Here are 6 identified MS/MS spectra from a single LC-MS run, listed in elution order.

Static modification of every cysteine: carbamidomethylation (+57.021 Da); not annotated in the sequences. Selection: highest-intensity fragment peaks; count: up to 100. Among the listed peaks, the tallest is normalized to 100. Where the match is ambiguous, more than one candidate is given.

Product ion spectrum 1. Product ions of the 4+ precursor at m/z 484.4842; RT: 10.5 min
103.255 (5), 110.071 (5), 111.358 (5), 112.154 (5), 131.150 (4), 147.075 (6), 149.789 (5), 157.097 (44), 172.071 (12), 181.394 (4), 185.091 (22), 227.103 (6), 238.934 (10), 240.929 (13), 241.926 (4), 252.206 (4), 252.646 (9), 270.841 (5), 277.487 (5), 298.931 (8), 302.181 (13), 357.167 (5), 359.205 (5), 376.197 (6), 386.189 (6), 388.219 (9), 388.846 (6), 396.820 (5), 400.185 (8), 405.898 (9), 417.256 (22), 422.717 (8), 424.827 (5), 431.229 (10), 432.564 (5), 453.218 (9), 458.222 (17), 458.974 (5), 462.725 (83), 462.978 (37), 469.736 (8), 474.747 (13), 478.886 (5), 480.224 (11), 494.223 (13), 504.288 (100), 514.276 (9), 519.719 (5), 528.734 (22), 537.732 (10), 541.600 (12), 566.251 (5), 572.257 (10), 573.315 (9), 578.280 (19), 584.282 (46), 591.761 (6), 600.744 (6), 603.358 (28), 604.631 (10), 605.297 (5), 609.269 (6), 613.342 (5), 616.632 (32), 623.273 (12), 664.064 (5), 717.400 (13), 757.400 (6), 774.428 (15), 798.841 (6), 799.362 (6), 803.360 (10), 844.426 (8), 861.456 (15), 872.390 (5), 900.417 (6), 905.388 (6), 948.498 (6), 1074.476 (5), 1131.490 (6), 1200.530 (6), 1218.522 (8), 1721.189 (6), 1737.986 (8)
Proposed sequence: SPEAREESTSSGNVSNRK - 99%
Modifications: none
Calculated mass: 1933.9090 Da
Mass error: -0.7 ppm
Intensity explained: 64%
Protein: Transcription elongation factor A protein 1 (TCEA1, P23193)
Residues: 100-117
Precursor neutral mass: 1933.908 Da
Order not shown by the fragments: E3-E7, S8-T9, N16-K18
Matched peaks:
y4	504.288
y17++++	462.725
y16+++	584.282
a2	157.097
y17++++ 13C	462.978
y17+++	616.632
y5	603.358
b10-H2O++	528.734
b2	185.091
y3	417.256
y7	774.428
y8	861.456
y5++	302.181
b9++	494.223
y9++	474.747
y6	717.400
int(GN)	172.071
prec-NH3++++	480.224
b11-H2O++	572.257
y8++	431.229
b10++	537.732
y4++	252.646
b12	1218.522
y8-NH3	844.426
b7++	400.185
y8-NH3++	422.717
b7	799.362
y9	948.498
y7-NH3	757.400
int(PE)	227.103
b12-H2O	1200.530
y6++	359.205
b10	1074.476

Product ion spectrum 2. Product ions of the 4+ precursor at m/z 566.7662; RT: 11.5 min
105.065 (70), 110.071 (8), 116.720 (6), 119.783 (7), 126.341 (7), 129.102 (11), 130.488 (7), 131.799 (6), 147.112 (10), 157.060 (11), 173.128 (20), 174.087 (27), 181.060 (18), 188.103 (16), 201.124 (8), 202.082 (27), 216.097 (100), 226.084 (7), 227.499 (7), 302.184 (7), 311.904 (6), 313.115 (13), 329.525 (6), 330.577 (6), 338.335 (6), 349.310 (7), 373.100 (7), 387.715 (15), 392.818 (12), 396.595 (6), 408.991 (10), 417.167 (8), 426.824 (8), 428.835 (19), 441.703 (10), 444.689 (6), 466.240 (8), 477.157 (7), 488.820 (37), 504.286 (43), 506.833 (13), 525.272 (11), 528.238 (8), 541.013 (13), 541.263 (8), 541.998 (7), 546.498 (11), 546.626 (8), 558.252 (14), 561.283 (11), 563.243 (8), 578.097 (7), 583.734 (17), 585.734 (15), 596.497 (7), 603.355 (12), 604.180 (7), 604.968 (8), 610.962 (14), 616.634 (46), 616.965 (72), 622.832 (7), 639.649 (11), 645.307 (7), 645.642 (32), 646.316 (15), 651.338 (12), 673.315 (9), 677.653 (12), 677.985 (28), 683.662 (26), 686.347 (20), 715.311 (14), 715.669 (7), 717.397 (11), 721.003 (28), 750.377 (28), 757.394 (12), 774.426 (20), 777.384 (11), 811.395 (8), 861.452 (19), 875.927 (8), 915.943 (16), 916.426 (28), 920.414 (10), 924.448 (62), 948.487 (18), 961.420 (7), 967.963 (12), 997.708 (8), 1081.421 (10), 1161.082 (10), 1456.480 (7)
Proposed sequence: SQNSPEAREESTSSGNVSNRK - 99%
Modifications: none
Calculated mass: 2263.0425 Da
Mass error: -3.0 ppm
Intensity explained: 42%
Protein: Transcription elongation factor A protein 1 (TCEA1, P23193)
Residues: 97-117
Precursor neutral mass: 2263.036 Da
Order not shown by the fragments: S1-Q2, A7-S11, S18-R20
Matched peaks:
b2	216.097
y17+++ 13C	616.965
y17++	924.448
y17+++	616.634
y4	504.286
y18+++	645.642
y19+++	683.662
y7	774.426
y8	861.452
y9	948.487
y17-NH3++	915.943
a2	188.103
y7++	387.715
b3-NH3	313.115
y5	603.355
y7-NH3	757.394
y18++	967.963
y10++	525.272
y6	717.397
y1-H2O	129.102
y1	147.112
y9-NH3++	466.240
b4	417.167
y16++	875.927
y15+++	541.263
y15++	811.395
y5++	302.184

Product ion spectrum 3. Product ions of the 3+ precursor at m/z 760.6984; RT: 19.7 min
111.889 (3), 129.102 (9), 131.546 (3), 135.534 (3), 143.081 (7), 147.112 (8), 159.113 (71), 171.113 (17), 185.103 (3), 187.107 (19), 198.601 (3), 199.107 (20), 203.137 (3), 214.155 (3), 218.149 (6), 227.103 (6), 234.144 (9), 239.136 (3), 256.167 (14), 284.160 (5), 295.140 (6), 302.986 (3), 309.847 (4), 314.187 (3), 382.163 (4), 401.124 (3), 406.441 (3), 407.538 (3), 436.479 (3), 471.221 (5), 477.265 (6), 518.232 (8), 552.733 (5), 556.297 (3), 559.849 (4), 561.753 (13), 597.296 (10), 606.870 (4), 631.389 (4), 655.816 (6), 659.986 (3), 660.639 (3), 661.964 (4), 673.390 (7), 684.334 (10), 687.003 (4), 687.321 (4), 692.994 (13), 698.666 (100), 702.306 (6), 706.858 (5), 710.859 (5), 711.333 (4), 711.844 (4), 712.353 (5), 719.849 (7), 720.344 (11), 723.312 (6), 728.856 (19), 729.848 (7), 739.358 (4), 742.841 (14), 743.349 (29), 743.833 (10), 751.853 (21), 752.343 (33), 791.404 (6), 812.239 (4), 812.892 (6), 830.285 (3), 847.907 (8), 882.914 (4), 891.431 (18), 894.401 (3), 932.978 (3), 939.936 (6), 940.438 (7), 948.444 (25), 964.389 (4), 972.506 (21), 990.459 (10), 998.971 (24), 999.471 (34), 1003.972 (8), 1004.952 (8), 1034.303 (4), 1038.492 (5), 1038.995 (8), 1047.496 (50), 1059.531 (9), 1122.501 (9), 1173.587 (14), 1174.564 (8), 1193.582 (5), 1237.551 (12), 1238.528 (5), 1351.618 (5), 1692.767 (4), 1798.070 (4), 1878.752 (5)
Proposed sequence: SVPTNSAQQGHNSPDSPVTSAAK - 99%
Modifications: none
Calculated mass: 2279.0778 Da
Mass error: -1.9 ppm
Intensity explained: 52%
Protein: ATP-dependent RNA helicase DDX42 (DDX42, Q86XP3)
Residues: 739-761
Precursor neutral mass: 2279.073 Da
Order not shown by the fragments: S1-V2, A7-Q9, P14-S16, P17-V18, T19-A21
Matched peaks:
y21+++	698.666
a2	159.113
y21++	1047.496
y20++ 13C	999.471
y19++	948.444
y20++	998.971
y10	972.506
b2	187.107
y18++	891.431
a3	256.167
y12	1173.587
y20-NH3++	990.459
y14++	684.334
y1-H2O	129.102
y11	1059.531
y1	147.112
y17++	847.907
y21-H2O++ 13C	1038.995
y19-NH3++ 13C	940.438
y7	673.390
y13++	655.816
y5	477.265
y2	218.149
y19-NH3++	939.936
y21-H2O++	1038.492
int(PTNSA)	471.221
b3	284.160
y18-NH3++	882.914
y15-H2O++	739.358
y5++	239.136

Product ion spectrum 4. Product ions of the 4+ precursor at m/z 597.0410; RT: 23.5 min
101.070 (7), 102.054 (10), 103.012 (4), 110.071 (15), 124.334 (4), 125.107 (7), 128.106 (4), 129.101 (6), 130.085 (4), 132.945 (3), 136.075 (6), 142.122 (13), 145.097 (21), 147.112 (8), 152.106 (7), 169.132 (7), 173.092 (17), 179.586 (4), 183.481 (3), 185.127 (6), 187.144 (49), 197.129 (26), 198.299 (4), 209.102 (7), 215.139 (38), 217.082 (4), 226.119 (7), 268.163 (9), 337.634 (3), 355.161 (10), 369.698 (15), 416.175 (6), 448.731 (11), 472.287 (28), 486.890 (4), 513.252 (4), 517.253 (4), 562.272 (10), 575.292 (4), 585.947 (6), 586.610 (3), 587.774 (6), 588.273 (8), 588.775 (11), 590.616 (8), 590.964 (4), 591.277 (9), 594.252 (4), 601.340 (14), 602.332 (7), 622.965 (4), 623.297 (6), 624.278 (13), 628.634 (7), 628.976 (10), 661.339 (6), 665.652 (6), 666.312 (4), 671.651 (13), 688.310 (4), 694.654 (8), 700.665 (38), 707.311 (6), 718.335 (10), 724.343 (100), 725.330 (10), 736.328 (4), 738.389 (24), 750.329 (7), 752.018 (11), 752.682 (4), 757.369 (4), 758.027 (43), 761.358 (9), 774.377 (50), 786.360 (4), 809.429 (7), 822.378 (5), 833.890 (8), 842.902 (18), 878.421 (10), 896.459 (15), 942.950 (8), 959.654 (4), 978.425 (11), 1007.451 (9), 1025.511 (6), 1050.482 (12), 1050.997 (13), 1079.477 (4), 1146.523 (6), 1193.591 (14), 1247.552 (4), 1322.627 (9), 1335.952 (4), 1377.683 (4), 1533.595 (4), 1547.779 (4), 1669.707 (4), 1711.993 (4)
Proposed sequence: LTASEQAHPQEPAESAHEPRLS - 99%
Modifications: none
Calculated mass: 2384.1357 Da
Mass error: -0.3 ppm
Intensity explained: 66%
Protein: A-kinase anchor protein 12 (AKAP12, Q02952)
Residues: 350-371
Precursor neutral mass: 2384.135 Da
Order not shown by the fragments: P9-Q10, P12-A13, P19-S22
Matched peaks:
y20+++	724.343
y14++	774.377
a2	187.144
y21+++	758.027
y19+++	700.665
b2	215.139
y4	472.287
b2-H2O	197.129
y6	738.389
int(TA-CO)	145.097
y15++	842.902
int(TA)	173.092
imm H	110.071
y8	896.459
y6++	369.698
y11	1193.591
y5	601.340
y18+++	671.651
y19++	1050.482
y8++	448.731
y11-NH3++	588.775
imm E	102.054
y16++	878.421
int(PQE)	355.161
y15+++	562.272
y12	1322.627
b3-H2O	268.163
y15-H2O++	833.890
b11-NH3++	588.273
y7	809.429
int(AH)	209.102
int(PQ)	226.119
y17+++	628.634
imm Q	101.070
b11-H2O++	587.774
y9	1025.511
int(ASEQ)	416.175
y16+++	585.947
int(SE)	217.082
y9++	513.252

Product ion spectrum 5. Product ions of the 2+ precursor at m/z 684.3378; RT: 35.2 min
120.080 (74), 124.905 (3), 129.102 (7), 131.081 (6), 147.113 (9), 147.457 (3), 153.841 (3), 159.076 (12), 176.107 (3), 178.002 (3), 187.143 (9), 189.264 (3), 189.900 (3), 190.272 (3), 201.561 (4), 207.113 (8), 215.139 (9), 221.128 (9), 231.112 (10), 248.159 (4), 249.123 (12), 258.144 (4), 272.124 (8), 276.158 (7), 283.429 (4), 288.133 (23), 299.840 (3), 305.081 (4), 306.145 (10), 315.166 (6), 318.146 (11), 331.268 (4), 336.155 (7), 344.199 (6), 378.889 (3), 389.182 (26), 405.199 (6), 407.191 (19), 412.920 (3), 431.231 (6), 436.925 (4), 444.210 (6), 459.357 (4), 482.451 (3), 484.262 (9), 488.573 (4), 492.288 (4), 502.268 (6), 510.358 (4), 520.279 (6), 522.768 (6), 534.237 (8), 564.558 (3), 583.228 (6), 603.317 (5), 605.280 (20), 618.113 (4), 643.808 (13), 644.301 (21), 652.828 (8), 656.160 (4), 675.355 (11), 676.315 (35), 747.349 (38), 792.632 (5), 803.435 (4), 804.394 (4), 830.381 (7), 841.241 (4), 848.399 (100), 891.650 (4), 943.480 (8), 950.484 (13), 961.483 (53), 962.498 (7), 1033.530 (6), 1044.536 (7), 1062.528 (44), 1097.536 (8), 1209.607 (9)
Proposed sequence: ASFTLTAAAEEEK - 99%
Modifications: none
Calculated mass: 1366.6616 Da
Mass error: -0.4 ppm
Intensity explained: 73%
Protein: A-kinase anchor protein 12 (AKAP12, Q02952)
Residues: 1417-1429
Precursor neutral mass: 1366.661 Da
Order not shown by the fragments: A1-S2
Matched peaks:
y8	848.399
imm F	120.080
y9	961.483
y10	1062.528
y7	747.349
y6	676.315
b4-H2O	389.182
b3-H2O	288.133
y5	605.280
b4	407.191
b2	159.076
int(FT)	249.123
int(SFT-H2O)	318.146
int(FT-H2O)	231.112
b3	306.145
y11	1209.607
int(FT-CO)	221.128
int(TL)	215.139
y1	147.113
int(TL-CO)	187.143
y4	534.237
int(AAE)	272.124
y9-H2O	943.480
y1-H2O	129.102
y8-H2O	830.381
y10-H2O	1044.536
int(SFT)	336.155
y2	276.158
b5	520.279
y3	405.199
a2	131.081
b5-H2O	502.268
y10-H2O++	522.768
int(TAAA)	315.166
b6-H2O	603.317
y2-H2O	258.144

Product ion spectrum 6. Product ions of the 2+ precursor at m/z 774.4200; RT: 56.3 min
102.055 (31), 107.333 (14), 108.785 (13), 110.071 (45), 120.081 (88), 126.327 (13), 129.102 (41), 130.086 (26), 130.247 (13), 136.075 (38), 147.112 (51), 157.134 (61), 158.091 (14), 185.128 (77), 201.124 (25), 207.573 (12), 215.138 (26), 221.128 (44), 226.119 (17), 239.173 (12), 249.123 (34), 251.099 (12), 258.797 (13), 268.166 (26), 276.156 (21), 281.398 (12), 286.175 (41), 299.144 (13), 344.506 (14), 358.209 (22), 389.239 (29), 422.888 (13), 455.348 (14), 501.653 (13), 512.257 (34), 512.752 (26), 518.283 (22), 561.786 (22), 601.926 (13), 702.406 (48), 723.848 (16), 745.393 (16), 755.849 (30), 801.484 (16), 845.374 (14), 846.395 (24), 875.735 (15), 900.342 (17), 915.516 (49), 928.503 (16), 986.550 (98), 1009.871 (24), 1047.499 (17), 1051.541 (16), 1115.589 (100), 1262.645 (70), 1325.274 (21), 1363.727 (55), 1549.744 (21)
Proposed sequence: ALTFEANVLAELEK - 99%
Modifications: none
Calculated mass: 1546.8243 Da
Mass error: +0.8 ppm
Intensity explained: 60%
Protein: Ras-related protein Rab-34 (RAB34, Q9BZG1)
Residues: 214-227
Precursor neutral mass: 1546.825 Da
Order not shown by the fragments: A1-L2, N7-V8, L9-A10
Matched peaks:
y10	1115.589
y9	986.550
imm F	120.081
b2	185.128
y11	1262.645
a2	157.134
y12	1363.727
y1	147.112
y8	915.516
y6	702.406
int(TF-CO)	221.128
y1-H2O	129.102
b3	286.175
int(TF)	249.123
imm E	102.055
y3	389.239
y1-NH3	130.086
int(LT)	215.138
b3-H2O	268.166
y4	518.283
y2	276.156

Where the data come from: Sampled organism(s): Homo sapiens. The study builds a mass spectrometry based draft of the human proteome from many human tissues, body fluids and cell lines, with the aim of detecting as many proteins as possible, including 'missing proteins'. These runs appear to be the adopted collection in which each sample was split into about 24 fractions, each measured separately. Note that fragmentation was by HCD.